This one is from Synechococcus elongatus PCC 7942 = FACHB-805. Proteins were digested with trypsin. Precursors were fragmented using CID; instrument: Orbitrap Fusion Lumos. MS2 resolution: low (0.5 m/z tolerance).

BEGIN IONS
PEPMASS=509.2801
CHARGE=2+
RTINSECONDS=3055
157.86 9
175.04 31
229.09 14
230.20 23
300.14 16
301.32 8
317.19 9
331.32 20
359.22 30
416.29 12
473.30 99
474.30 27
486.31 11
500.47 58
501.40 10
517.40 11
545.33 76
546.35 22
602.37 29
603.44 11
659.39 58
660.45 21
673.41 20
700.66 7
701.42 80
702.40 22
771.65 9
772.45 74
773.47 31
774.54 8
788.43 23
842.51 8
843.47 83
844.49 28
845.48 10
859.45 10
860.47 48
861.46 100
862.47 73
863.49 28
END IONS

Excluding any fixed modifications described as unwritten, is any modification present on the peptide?
Yes. To report: a TMT 6/10/11-plex tag on the N-terminus.

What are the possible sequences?
(+229.16)-EGEGVAAR (high)

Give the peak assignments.
y1: 175.04
y3-NH3: 300.14
y3: 317.19
a1: 331.32
b1: 359.22
b2 or y4: 416.29
y5: 473.30
y5 isotope: 474.30
p-H2O++: 500.47
a3: 517.40
b3: 545.33
b3 isotope: 546.35
y6 or b4: 602.37
y7: 659.39
y7 isotope: 660.45
a5: 673.41
b5: 701.42
b5 isotope: 702.40
b6: 772.45
b6 isotope: 773.47
b7: 843.47
b7 isotope: 844.49

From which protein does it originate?
ATPase (Synpcc7942_0260, Q31RM7), residues 115 to 122; number of other genes with the same peptide: 1.